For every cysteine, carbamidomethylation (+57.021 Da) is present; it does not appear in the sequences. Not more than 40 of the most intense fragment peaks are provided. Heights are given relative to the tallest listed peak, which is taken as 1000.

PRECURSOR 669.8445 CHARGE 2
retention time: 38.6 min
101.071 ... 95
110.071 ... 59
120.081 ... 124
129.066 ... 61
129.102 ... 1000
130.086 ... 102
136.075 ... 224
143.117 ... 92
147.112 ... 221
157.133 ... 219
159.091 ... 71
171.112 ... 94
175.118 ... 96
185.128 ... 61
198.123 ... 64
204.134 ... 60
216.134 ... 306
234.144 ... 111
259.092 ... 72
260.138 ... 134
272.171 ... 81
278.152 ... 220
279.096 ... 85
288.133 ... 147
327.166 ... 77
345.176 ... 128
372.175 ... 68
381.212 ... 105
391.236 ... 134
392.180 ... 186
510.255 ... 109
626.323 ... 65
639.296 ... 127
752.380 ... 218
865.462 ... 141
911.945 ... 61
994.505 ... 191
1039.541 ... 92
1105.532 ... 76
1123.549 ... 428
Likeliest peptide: SKEEILEEFSK
Certainty: high, 99%
PTMs: none; Formula: C59H95N13O22; Theoretical neutral mass: 1337.6715 Da; Precursor mass error: +2.2 ppm; Intensity explained: 62%; Protein: Heterogeneous nuclear ribonucleoprotein R-like (LOC116302305, A0A6P8IKW7); Location: 247-257; Order not fixed by the main ion series: none
Interpreted peaks:
129.102	y1-H2O
1123.549	y9
216.134	b2
147.112	y1
752.380	y6
994.505	y8
865.462	y7
345.176	b3
639.296	y5
120.081	F immonium
234.144	y2
510.255	y4
381.212	y3
130.086	y1-NH3
327.166	b3-H2O
1105.532	b9
259.092	internal EE
372.175	internal EEI
626.323	y10++
198.123	b2-H2O

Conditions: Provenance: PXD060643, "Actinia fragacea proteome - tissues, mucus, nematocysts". In terms of species, the sample is from Actinia fragacea. Experimental condition: material: nematocysts; extract: SDT buffer protein extract, trypsin digest. For digestion, trypsin was used. The experiment used Q Exactive HF as its mass spectrometer.